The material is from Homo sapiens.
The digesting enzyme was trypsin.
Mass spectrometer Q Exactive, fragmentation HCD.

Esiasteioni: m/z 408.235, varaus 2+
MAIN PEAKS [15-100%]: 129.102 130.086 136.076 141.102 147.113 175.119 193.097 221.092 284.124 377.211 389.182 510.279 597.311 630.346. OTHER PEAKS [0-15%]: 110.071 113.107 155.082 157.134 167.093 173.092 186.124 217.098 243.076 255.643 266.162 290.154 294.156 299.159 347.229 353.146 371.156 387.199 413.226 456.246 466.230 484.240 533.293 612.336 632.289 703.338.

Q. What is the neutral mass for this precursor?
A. M = (m/z − 1.00728) × 2 = 814.455 Da.

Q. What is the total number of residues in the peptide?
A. 7 residues.

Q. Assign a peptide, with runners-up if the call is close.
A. (cam)-KPGESLK 90%

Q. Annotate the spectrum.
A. 129.102: y1-18, 130.086: y1-17, 147.113: y1, 186.124: b1, 284.124: internal-PGE, 347.229: y3, 371.156: internal-PGES, 484.240: internal-PGESL, 533.293: y5, 612.336: y6-18, 630.346: y6